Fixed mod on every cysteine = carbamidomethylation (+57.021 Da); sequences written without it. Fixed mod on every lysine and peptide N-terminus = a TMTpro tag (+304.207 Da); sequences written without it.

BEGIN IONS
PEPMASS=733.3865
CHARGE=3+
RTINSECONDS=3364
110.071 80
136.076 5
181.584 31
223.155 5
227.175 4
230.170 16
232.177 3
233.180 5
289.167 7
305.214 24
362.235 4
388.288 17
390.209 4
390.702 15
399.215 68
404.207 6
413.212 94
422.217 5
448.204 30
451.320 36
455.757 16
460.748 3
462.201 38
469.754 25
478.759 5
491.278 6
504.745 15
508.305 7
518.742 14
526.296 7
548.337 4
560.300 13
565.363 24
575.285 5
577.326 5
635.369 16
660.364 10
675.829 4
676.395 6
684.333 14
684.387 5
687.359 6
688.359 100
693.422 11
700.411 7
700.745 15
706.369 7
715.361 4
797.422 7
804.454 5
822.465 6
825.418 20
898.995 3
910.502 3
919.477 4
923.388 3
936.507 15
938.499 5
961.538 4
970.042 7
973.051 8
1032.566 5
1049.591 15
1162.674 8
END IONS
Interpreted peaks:
ion	m/z
y1	451.320
y2	565.363
y3	693.422
y4	822.465
y5	936.507
y6	1049.591
y7	1162.674
b1	362.235
b2	491.278
b5	923.388
b5++	462.201
b6++	518.742
b7++	575.285
y2-NH3	548.337
y3-NH3	676.395
y4-H2O	804.454
y5-NH3	919.477
y6-NH3	1032.566
b3-H3PO4	560.300
b4-H3PO4	688.359
b5-H3PO4	825.418
b5-H3PO4++	413.212
b6-H3PO4	938.499
b6-H3PO4++	469.754
b7-H3PO4++	526.296
int II	227.175
imm(H)	110.071
whole tag	305.214
Matches:
1. GES[Phospho]QHIILNEQNK: confident, 99%
Monoisotopic mass: 2197.1389 Da
Explained intensity: 60%
Backbone bonds with an ion: 10 of 12
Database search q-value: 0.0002
Protein match: Nuclear polyadenylated RNA-binding protein NAB2, putative (PF3D7_0623100, C6KT67)
Measured neutral mass: 2197.138 Da

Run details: The analysed material came from Plasmodium falciparum 3D7. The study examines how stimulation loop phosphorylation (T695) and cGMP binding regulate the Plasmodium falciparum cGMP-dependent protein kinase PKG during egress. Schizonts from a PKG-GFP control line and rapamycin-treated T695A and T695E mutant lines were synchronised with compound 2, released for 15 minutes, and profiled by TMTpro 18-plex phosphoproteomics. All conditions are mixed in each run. Recorded for this sample: strain: 3D7; material: schizonts; treatment: compound 2 for 2 h then washout for 15 min; extract: phosphopeptides (SMOAC TiO2 and Fe-NTA), high pH reversed-phase fraction; tmt mix: PKG-GFP control, pkg T695A and pkg T695E lines (rapamycin treated), 3 biological x 2 technical replicates; fraction: 4. Protease used: trypsin. For these measurements the instrument was Orbitrap Eclipse and fragmentation was done by HCD.